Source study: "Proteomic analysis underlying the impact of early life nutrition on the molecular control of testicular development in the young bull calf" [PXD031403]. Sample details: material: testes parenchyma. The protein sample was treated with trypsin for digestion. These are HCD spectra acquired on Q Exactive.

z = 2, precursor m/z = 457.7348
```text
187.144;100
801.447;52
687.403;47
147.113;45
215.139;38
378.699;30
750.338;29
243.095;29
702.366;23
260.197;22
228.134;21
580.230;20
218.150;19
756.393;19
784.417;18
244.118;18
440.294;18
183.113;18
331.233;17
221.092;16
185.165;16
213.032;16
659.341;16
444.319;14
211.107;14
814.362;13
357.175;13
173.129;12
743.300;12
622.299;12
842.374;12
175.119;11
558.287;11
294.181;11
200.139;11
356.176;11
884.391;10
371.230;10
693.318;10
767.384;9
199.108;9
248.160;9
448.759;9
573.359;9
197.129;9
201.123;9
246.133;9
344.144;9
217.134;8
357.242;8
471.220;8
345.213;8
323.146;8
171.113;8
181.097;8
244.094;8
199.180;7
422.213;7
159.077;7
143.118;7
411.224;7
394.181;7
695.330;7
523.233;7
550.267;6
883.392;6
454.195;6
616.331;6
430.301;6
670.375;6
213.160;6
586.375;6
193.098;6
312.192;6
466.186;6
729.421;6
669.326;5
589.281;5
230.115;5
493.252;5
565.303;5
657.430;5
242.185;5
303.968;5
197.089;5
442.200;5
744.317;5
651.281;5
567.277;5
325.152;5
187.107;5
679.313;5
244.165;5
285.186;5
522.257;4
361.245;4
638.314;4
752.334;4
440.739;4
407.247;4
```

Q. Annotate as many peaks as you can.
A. 147.113 (y1); 159.077 (b2); 228.134 (a3); 357.175 (b4); 378.699 (y6++); 411.224 (y3); 558.287 (y4); 659.341 (y5); 750.338 (b7-H2O); 756.393 (y6)

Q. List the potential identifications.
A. GTPTFTYK [firm, 98%]
Further peaks fit a co-eluting peptide: LNNELLAK (2+), giving 218.150 (y2); 331.233 (y3); 444.319 (y4); 471.220 (b4); 573.359 (y5); 687.403 (y6); 801.447 (y7)